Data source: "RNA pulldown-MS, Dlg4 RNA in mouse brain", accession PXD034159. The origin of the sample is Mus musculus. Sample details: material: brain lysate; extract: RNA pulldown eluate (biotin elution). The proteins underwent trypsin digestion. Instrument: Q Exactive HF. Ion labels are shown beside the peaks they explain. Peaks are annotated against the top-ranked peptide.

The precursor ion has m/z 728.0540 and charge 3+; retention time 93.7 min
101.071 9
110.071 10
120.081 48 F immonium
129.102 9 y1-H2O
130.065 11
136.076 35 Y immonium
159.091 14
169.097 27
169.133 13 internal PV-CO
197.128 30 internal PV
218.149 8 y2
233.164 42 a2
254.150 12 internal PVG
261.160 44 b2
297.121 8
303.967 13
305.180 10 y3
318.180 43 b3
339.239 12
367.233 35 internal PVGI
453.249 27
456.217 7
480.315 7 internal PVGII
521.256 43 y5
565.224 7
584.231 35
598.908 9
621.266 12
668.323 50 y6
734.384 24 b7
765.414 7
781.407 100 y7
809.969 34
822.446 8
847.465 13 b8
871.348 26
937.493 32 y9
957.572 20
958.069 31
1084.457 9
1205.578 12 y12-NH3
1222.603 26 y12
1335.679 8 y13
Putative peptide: IFGYPVGIIGNNGVLFSESAK [99%]
Modified residues: none | Elemental formula: C102H156N24O29 | Calculated mass: 2181.1470 Da | Precursor mass error: -3.1 ppm | Intensity explained: 66% | Bonds covered: 11 of 20 | Protein: Methylcrotonoyl-CoA carboxylase beta chain, mitochondrial (Mccc2, Q3ULD5) | Position in protein: 362-382 | Stretches of unproven order: I1-F2, Y4-G7, G10-N12, G13-V14, S17-E18, A20-K21